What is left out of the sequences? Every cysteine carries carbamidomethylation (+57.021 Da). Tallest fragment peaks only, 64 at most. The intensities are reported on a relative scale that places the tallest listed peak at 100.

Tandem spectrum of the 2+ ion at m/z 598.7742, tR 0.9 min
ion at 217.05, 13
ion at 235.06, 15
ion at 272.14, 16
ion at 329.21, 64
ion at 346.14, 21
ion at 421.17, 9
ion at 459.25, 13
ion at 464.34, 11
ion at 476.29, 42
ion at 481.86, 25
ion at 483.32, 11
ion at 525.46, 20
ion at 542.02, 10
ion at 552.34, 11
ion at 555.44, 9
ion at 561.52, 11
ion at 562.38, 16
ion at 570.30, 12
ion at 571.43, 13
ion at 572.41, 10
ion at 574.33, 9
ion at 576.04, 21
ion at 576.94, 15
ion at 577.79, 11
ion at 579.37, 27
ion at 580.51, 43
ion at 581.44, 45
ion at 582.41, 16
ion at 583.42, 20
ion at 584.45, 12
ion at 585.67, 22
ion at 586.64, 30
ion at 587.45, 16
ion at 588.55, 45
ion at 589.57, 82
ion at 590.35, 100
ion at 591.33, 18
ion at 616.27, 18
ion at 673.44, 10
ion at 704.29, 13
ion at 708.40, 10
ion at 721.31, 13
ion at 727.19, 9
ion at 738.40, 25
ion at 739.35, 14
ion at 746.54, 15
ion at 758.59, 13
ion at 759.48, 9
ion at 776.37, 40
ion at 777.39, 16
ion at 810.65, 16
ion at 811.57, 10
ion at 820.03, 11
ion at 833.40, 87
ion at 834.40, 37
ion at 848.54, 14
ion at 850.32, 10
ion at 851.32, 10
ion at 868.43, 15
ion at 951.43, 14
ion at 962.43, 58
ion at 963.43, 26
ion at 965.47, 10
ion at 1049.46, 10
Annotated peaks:
mz,ion
272.14,y2
329.21,y3
476.29,y4
590.35,y5
776.37,y6
833.40,y7
962.43,y8
481.86,y8++
1049.46,y9
525.46,y9++
235.06,b2
421.17,b4
721.31,b6
868.43,b7
459.25,y4-NH3
217.05,b2-H2O
346.14,b3-H2O
704.29,b6-NH3
850.32,b7-H2O
851.32,b7-NH3
589.57,parent-H2O++
591.33,y5 M+1
777.39,y6 M+1
834.40,y7 M+1
963.43,y8 M+1
Best match: FSEGWNFGPR
Conf.: 0.99
PTMs: none; Mass error: -6.0 ppm; Intensity explained: 54%; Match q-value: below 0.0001; Order not fixed by the main ion series: P9-R10

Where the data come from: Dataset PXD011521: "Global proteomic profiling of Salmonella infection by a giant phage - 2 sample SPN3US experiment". Digested with trypsin. The data come from LTQ Orbitrap Velos. MS2 resolution: low (0.5 m/z tolerance).